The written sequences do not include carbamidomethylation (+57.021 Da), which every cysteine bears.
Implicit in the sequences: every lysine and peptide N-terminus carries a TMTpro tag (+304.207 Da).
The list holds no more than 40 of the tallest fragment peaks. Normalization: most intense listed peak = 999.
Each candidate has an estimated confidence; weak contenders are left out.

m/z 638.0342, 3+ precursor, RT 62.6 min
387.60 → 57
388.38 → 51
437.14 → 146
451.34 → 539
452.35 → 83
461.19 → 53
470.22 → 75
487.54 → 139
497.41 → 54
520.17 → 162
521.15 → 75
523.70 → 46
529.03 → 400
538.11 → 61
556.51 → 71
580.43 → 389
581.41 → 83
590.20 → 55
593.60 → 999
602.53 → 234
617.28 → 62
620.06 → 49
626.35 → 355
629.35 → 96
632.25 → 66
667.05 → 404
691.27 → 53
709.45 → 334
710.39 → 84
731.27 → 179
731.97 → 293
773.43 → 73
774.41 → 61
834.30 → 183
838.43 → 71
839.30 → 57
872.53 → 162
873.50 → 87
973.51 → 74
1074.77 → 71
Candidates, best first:
  QNIIVTTEEEK - 0.99
Modifications: only the fixed ones | Chemical formula: C71[13C]14H144N16[15N]4O28 | Monoisotopic mass: 1911.0810 Da | Intensity explained: 70% | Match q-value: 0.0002 | Protein: Probable ATP-dependent RNA helicase DDX43 (DDX43, Q9NXZ2) | Species: Homo sapiens
Ion assignments:
451.34: y1
580.43: y2
709.45: y3
838.43: y4
470.22: y5^2
773.43: b4
872.53: b5
437.14: b5^2
973.51: b6
487.54: b6^2
1074.77: b7
602.53: b8^2
667.05: b9^2
529.03: b7-H2O^2
593.60: b8-H2O^2
731.27: b10^2 or y10-H2O^2
452.35: y1 13C
581.41: y2 13C
710.39: y3 13C
873.50: b5 13C

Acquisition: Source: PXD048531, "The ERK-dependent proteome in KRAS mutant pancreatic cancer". Sample from Homo sapiens. Recorded for this sample: material: cultured cells; health: pancreatic ductal adenocarcinoma (KRAS mutant); extract: total peptides (global proteome); multiplexed conditions: SCH772984 1 uM vs vehicle (DMSO), 1 h and 24 h; fraction: 16. Peptides were generated by digestion with trypsin. Which instrument and fragmentation? Orbitrap Fusion Lumos and CID. The fragment scans are low resolution (about ±0.5 m/z).